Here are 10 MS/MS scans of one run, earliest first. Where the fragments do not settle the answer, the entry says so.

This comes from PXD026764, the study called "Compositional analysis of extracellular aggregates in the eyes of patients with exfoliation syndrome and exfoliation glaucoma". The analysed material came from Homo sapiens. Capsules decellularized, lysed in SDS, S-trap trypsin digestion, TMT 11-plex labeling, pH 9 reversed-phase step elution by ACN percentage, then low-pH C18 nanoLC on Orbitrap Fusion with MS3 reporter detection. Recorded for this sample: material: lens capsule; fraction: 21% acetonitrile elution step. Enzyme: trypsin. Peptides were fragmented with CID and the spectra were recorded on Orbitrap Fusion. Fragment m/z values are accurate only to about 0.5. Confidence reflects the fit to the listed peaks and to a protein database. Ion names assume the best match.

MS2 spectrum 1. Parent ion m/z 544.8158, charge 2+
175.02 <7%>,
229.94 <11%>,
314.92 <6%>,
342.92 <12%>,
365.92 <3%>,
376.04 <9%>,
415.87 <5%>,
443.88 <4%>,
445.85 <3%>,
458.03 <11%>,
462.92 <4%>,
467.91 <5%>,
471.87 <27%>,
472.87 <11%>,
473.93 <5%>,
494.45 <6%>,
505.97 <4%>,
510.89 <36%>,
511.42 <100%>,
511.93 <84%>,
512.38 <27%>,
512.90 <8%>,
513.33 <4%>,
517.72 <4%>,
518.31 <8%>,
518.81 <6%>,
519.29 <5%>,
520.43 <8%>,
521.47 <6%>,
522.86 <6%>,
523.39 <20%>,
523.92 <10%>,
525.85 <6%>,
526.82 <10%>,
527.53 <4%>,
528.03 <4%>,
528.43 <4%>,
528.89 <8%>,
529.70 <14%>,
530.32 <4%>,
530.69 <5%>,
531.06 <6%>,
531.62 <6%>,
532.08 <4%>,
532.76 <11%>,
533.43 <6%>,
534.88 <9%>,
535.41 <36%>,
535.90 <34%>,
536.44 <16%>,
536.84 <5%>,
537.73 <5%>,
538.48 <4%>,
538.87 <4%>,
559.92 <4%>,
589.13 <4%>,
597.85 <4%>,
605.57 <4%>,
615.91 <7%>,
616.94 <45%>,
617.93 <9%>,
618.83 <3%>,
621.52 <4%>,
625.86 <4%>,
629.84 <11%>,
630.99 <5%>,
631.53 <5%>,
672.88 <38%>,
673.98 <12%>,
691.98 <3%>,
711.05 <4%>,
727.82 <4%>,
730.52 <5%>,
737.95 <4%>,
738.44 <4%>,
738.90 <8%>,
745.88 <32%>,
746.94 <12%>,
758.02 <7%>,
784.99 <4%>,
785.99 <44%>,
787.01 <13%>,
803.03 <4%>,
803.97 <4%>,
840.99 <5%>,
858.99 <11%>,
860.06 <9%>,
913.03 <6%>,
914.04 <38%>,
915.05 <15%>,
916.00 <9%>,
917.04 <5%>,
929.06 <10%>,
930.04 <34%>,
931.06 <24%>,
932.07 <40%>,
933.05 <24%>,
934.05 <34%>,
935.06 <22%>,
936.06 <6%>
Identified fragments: y3 +LQR = 415.87, y5 +SG = 559.92, y6 +G = 616.94, y7 +E = 745.88, b1 +[+229.1629]-L = 342.92, b2 +E = 471.87, b3 +G = 528.89, b4 +S = 615.91, b5 +G = 672.88, b6 +L = 785.99, b7 +Q = 914.04, b3-18 = 510.89, b4-18 = 597.85, a1 = 314.92, a2 = 443.88, precursor-18^2+ = 535.41, y6 iso1 = 617.93, b5 iso1 = 673.98, y7 iso1 = 746.94, b6 iso1 = 787.01, b7 iso1 = 915.05
Matches:
1. [+229.1629]-LEGSGLQR (0.95)

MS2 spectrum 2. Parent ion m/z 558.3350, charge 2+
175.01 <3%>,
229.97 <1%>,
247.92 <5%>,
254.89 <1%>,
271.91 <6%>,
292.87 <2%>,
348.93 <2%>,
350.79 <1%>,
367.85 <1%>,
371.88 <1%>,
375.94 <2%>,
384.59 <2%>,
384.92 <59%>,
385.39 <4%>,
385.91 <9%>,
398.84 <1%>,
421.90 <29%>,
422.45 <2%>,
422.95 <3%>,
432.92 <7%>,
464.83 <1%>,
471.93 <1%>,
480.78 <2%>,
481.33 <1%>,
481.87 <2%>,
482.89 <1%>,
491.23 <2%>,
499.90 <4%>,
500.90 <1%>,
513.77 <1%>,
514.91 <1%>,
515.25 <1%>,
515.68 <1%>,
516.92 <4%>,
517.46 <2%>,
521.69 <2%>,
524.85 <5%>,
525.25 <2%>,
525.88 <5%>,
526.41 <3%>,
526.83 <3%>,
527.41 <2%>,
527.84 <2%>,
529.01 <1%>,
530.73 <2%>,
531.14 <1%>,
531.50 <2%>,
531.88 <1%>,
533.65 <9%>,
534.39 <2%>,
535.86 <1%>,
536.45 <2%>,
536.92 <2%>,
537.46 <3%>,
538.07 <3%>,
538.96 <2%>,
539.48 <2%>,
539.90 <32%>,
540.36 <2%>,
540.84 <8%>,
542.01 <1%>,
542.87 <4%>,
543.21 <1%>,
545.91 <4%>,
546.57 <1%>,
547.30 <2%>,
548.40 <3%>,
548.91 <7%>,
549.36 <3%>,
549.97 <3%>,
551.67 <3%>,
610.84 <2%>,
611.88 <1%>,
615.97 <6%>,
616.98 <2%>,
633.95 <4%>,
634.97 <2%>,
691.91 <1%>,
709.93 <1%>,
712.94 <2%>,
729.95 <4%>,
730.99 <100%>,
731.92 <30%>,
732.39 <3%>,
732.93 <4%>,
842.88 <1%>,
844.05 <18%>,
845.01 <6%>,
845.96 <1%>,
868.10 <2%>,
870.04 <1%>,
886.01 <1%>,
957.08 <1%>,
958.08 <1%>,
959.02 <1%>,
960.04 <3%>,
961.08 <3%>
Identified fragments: y2 +PR = 271.91, y3 +I = 384.92, y4 +N[+0.9840] = 499.90, b3 +[+229.1629]-SSL = 516.92, b4 +V = 615.97, b5 +N[+0.9840] = 730.99, b6 +I = 844.05, y4 iso1 = 500.90, b4 iso1 = 616.98, b5 iso1 = 731.92, b6 iso1 = 845.01
Matches:
1. [+229.1629]-SSLVN[+0.9840]IPR (0.90)

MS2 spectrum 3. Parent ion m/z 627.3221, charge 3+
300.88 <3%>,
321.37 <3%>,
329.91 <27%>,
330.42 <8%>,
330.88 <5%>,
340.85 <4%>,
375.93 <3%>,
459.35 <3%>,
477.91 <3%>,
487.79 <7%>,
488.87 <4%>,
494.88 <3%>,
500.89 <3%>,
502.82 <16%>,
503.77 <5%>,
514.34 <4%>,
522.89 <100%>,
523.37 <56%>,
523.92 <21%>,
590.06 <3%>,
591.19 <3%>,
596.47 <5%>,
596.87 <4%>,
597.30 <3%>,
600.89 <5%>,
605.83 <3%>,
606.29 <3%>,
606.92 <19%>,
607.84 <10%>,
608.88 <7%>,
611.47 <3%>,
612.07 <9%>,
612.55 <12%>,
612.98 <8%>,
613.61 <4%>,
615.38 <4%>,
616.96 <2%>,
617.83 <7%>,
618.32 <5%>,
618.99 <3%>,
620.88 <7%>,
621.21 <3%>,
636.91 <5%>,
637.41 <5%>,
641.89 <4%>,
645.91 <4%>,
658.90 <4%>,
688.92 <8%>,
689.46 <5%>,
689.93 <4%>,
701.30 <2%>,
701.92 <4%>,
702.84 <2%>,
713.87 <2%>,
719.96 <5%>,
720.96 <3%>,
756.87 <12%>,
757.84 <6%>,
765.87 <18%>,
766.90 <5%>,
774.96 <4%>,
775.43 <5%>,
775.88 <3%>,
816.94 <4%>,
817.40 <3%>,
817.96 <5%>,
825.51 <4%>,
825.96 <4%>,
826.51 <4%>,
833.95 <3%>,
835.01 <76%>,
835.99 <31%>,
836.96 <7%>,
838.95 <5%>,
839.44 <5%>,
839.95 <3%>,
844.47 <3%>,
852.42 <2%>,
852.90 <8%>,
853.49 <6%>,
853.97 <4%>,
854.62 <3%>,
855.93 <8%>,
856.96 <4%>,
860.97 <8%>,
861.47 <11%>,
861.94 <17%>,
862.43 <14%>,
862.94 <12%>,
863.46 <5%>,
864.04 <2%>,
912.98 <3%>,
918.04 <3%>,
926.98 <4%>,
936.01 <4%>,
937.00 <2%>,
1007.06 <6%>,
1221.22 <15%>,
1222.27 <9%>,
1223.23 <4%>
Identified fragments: y4 = 502.82, y5^2+ +R = 329.91, y9^2+ = 522.89, b2 +[+229.1629]-TF = 477.91, b3 +Q[+0.9840] = 606.92, b5 +LD = 835.01, b9 = 1221.22, b10^2+ +R = 688.92, y6-17 = 756.87, y4 iso1 = 503.77, b3 iso1 = 607.84, y6-17 iso1 = 757.84, b5 iso1 = 835.99, b9 iso1 = 1222.27
Matches:
1. [+229.1629]-TFQ[+0.9840]LDTAVDRPC[+57.0215]AR (0.95)

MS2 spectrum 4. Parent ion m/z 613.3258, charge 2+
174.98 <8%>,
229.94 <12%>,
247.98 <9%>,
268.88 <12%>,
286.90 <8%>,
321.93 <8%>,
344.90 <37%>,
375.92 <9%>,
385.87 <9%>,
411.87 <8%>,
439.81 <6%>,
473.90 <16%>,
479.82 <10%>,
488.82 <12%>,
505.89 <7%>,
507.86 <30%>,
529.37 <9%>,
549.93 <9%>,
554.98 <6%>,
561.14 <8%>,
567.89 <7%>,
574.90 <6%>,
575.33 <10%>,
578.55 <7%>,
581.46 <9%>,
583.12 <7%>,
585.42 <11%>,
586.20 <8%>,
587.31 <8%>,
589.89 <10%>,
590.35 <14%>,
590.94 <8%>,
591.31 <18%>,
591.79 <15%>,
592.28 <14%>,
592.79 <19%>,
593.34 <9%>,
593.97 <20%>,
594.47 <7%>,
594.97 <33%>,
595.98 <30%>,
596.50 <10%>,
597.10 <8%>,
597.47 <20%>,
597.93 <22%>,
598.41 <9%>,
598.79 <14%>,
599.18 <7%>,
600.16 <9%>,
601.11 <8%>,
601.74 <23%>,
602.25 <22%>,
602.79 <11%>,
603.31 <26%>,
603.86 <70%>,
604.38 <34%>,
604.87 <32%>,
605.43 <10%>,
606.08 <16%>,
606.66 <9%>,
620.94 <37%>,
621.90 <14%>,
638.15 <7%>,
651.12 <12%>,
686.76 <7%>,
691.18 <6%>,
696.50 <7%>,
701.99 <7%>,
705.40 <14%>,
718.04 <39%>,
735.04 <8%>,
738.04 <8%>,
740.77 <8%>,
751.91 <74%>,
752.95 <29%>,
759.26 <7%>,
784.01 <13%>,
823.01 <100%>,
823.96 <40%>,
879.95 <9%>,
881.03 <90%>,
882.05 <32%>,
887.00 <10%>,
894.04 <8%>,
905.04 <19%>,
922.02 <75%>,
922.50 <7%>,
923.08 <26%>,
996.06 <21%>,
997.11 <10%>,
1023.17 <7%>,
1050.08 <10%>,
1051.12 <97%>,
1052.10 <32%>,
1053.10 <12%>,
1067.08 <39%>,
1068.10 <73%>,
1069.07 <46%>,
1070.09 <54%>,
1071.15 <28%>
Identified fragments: y4 = 473.90, y6 +LM = 718.04, y7 +Y = 881.03, b1 +[+229.1629]-D = 344.90, b2 +Y = 507.86, b3 +L = 620.94, b4 +M = 751.91, b5 +A = 823.01, b6 +V = 922.02, b7 +Q[+0.9840] = 1051.12, y3-17 = 385.87, a2 = 479.82, a6 = 894.04, a7 = 1023.17, precursor-18^2+ = 603.86, b3 iso1 = 621.90, b4 iso1 = 752.95, b5 iso1 = 823.96, y7 iso1 = 882.05, b7 iso1 = 1052.10
Matches:
1. [+229.1629]-DYLMAVQ[+0.9840]R (0.98)

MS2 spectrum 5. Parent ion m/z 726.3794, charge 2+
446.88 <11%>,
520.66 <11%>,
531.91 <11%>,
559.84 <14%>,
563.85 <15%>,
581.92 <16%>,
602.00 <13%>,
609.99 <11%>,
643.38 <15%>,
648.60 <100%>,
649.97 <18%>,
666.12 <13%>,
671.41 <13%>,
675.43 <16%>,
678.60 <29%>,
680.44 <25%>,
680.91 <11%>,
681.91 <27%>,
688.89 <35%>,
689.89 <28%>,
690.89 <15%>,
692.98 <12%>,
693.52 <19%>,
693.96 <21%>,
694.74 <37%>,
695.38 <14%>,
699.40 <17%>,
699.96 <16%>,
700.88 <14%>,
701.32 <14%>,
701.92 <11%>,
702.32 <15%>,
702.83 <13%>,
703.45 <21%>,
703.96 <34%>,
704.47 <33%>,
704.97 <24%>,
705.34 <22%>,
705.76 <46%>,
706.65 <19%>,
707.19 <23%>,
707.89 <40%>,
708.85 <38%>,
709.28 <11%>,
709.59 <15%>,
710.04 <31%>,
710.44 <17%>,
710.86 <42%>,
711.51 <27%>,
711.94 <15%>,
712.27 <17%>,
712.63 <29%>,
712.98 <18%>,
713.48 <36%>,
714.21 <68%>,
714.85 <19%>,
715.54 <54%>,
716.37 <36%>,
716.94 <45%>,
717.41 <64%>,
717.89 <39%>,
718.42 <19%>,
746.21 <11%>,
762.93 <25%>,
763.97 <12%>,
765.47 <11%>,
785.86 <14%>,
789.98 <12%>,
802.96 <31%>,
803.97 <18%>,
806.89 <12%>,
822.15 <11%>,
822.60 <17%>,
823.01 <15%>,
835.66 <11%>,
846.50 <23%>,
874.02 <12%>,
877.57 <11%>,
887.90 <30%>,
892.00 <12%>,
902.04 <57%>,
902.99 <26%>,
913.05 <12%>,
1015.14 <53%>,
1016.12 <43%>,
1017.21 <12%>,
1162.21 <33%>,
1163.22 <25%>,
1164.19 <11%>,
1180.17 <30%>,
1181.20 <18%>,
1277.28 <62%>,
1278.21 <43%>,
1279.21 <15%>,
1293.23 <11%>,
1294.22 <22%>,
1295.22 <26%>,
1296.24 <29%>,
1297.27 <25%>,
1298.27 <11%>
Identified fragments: y6 = 762.93, y7 +E = 892.00, b2 +[+229.1629]-GC[+57.0215] = 446.88, b3 +I = 559.84, b4 +E = 688.89, b9 = 1277.28, a3 or y4-17 = 531.91, precursor-18^2+ = 717.41, y6 iso1 = 763.97, b9 iso1 = 1278.21
Matches:
1. [+229.1629]-GC[+57.0215]IEN[+0.9840]VIFNR (0.55)
2. [+229.1629]-GC[+57.0215]IENVIFN[+0.9840]R (0.40)

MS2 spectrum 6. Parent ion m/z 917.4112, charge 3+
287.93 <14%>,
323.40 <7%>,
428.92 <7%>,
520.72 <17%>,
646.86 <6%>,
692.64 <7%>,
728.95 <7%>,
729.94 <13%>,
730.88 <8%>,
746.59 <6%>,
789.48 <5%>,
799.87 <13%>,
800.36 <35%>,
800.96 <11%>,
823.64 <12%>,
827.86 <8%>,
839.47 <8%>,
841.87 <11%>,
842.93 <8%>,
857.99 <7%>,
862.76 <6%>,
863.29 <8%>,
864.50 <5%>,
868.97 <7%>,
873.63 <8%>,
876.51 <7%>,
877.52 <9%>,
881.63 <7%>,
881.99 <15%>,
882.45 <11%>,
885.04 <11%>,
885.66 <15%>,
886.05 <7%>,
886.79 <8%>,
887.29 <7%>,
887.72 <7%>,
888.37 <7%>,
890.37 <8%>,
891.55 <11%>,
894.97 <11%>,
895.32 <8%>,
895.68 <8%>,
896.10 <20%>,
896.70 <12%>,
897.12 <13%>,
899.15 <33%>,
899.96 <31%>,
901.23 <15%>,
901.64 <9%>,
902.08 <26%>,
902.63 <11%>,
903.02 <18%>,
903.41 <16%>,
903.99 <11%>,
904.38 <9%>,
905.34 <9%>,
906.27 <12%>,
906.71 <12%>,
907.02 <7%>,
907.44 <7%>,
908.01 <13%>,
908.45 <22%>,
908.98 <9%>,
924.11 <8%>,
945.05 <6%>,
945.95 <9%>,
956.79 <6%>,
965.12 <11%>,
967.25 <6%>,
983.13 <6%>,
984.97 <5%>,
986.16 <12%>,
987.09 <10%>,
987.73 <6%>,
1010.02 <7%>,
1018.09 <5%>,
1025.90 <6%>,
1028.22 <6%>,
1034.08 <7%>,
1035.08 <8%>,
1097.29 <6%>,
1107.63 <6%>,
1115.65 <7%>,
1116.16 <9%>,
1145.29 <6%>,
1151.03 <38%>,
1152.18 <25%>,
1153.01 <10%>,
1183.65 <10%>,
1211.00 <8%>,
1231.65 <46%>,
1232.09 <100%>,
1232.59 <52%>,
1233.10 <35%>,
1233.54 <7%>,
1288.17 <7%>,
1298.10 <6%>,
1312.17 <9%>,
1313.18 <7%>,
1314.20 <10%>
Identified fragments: y13^2+ = 800.36, y14^2+ +D = 857.99, y17^2+ +C[+57.0215]PP = 1035.08, b18^2+ = 1232.09, y7-18 = 903.41, y15^2+ or b13-18^2+ = 906.27
Matches:
1. [+229.1629]-EC[+57.0215]YC[+57.0215]PPDFPSALYC[+57.0215]DSRN[+0.9840]LR (0.98)

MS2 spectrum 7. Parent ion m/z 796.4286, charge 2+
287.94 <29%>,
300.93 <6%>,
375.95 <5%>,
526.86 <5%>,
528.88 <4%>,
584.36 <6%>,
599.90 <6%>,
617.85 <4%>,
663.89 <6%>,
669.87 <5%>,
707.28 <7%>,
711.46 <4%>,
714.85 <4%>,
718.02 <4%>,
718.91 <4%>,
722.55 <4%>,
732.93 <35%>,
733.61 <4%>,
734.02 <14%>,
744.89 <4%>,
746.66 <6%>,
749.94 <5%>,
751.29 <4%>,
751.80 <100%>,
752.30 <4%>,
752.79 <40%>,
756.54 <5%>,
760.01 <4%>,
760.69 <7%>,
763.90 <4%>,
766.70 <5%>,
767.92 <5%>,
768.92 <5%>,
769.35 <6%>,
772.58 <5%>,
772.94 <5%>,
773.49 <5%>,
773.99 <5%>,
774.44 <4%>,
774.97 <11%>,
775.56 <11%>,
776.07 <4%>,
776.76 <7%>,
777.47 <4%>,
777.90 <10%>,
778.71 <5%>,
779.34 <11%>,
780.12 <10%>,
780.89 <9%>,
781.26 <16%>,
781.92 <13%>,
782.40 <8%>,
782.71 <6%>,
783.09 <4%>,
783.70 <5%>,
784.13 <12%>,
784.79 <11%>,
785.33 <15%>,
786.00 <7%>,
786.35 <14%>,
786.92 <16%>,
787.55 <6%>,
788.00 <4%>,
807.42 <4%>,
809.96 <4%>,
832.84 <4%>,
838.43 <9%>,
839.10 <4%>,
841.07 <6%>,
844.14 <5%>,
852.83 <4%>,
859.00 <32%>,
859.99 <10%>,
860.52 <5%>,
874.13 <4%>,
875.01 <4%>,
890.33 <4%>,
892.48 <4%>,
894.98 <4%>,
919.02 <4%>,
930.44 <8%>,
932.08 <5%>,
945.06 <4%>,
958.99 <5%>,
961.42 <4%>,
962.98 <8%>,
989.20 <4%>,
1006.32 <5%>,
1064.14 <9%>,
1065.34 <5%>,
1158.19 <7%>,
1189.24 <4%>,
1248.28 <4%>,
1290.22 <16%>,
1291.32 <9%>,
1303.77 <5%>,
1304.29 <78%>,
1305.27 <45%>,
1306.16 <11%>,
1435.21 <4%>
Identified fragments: y2 +LR = 287.94, y7 = 859.00, y10 +PSD = 1158.19, b5 = 732.93, b7 +TQ[+0.9840] = 962.98, b9 +LL = 1189.24, b10 +D = 1304.29, y7-18 = 841.07, b4-18 = 599.90, b7-18 = 945.06, y7 iso1 = 859.99
Matches:
1. [+229.1629]-GFPSDTQ[+0.9840]LLDLR (0.75)

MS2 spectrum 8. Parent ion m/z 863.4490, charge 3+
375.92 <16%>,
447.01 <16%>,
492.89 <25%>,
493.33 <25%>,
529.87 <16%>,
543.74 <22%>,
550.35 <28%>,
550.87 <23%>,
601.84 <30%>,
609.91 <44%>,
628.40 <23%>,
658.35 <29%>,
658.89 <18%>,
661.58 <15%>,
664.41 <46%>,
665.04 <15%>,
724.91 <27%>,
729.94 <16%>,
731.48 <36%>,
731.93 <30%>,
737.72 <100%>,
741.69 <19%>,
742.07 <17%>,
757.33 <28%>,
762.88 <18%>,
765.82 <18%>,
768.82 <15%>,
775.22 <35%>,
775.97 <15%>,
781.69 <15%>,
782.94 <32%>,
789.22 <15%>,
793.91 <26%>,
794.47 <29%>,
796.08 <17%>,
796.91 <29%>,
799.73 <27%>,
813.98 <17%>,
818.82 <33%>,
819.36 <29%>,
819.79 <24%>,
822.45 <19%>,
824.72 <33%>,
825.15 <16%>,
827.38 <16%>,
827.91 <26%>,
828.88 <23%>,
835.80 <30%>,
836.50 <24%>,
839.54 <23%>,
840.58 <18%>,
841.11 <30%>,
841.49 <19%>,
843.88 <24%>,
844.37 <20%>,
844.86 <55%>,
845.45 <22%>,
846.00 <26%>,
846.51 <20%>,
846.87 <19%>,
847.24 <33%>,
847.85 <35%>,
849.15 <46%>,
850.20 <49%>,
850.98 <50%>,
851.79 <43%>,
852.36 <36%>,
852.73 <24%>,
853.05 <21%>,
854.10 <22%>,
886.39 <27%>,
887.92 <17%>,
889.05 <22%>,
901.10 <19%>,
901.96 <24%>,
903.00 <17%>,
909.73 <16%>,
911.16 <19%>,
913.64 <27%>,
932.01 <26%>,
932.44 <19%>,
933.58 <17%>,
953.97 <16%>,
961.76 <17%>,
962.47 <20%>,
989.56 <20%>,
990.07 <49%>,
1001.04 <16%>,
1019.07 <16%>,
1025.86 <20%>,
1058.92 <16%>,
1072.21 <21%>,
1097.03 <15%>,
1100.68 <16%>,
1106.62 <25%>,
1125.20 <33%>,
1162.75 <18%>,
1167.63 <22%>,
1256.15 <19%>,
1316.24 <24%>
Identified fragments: b3 +[+229.1629]-RIE = 628.40, b4 +E = 757.33, b7^2+ +LND = 550.35, b9^2+ +LD = 664.41, b10^2+ +M = 729.94, b12^2+ +Q[+0.9840]L = 850.98, b13^2+ +Y = 932.44, b14^2+ +D = 990.07
Matches:
1. [+229.1629]-RIEELNDLDMQ[+0.9840]LYDYAK[+229.1629] (0.65)
2. [+229.1629]-RIEELN[+0.9840]DLDMQLYDYAK[+229.1629] (0.20)

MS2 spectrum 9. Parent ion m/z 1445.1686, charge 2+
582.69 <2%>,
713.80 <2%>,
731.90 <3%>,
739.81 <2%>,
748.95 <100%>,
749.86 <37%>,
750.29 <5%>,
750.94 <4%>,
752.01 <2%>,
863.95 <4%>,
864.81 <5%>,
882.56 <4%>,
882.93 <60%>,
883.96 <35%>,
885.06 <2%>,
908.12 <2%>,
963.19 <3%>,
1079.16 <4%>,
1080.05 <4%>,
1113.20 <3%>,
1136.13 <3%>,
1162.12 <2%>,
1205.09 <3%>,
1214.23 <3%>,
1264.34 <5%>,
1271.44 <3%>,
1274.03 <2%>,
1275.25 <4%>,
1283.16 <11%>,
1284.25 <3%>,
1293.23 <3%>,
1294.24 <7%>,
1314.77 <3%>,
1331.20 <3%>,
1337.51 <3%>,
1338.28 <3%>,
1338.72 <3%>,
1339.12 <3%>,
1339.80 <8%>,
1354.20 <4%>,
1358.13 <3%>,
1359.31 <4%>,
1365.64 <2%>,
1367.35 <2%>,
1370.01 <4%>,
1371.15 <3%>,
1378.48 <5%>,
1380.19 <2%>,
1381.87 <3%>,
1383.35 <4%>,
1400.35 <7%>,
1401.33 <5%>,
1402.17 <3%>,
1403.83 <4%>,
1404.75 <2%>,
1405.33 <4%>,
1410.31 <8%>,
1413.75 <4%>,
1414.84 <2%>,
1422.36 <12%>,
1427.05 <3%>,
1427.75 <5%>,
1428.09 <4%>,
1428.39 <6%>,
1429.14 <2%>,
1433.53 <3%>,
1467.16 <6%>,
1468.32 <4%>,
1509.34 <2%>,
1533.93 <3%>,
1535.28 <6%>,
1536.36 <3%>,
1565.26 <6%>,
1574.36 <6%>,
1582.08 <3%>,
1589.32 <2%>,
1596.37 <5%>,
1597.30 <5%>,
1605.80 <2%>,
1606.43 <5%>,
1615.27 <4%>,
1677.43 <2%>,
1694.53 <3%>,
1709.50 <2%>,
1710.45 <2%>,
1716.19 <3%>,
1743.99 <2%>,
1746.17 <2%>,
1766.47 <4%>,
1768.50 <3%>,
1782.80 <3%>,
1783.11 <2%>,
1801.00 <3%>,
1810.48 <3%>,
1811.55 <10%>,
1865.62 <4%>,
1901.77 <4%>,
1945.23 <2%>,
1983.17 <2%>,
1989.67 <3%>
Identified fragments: y7 = 748.95, y8 +D = 863.95, y11 +C[+57.0215]VC[+57.0215] = 1283.16, y12 +A = 1354.20, y14 +Q[+0.9840]L = 1596.37, y15 +L = 1709.50, y16 +T = 1810.48, b5 = 882.93, b7 +PV = 1079.16, b9 +TL = 1293.23, b10 +Q[+0.9840] = 1422.36, b11 +L = 1535.28, b12 +A = 1606.43, b13 +C[+57.0215] = 1766.47, b14 +V = 1865.62, y18-17 = 1989.67, b6-17 = 963.19, b8-18 = 1162.12, b9-18 = 1275.25, b10-17 = 1405.33, y7 iso1 = 749.86, b5 iso1 = 883.96, b7 iso1 = 1080.05, y11 iso1 = 1284.25, b11 iso1 = 1536.36, y14 iso1 = 1597.30, y15 iso1 = 1710.45
Matches:
1. [+229.1629]-SC[+57.0215]YQDPVTLQ[+0.9840]LAC[+57.0215]VC[+57.0215]DPGYIGSR (0.95)

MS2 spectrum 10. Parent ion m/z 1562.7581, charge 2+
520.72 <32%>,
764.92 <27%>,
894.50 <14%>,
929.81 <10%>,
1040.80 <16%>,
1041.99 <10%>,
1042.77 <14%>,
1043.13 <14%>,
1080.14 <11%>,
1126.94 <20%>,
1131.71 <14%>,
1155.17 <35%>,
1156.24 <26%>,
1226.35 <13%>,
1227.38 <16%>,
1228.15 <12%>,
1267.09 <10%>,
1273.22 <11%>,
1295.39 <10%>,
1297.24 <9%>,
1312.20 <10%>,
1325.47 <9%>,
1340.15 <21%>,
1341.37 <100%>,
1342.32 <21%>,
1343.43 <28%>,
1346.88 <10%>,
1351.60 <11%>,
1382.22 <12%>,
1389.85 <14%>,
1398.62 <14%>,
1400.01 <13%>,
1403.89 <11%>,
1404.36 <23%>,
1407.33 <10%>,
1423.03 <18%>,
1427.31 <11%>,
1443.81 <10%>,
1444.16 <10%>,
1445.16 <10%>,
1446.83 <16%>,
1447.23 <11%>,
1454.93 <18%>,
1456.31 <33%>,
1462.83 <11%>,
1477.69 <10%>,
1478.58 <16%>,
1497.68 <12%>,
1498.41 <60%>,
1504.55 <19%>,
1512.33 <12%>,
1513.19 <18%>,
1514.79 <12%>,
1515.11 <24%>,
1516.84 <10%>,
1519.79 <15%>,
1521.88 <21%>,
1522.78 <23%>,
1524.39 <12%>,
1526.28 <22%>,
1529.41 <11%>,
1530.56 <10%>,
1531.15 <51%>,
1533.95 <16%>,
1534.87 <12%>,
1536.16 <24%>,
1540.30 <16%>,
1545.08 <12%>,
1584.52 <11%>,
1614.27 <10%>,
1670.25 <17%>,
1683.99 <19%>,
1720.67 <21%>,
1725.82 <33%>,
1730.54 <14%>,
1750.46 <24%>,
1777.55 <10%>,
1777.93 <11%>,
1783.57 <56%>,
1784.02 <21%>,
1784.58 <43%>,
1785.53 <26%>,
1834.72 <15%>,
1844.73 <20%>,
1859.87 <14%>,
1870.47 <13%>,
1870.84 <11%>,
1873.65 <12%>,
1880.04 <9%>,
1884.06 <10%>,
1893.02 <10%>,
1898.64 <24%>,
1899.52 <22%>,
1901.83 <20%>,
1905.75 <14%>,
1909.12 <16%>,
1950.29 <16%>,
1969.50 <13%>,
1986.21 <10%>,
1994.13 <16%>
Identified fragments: y6 = 764.92, y9 +VTD = 1080.14, y11 +EM = 1340.15, y13 +GD = 1512.33, y15 +GT = 1670.25, y16 +L = 1783.57, y17 +N[+0.9840] = 1898.64, y18 +A = 1969.50, b9 = 1226.35, b10 +N[+0.9840] = 1341.37, b10 iso1 = 1342.32, y17 iso1 = 1899.52
Matches:
1. [+229.1629]-LQELESLIAN[+0.9840]LGTGDEMVTDQAFEDR (0.50)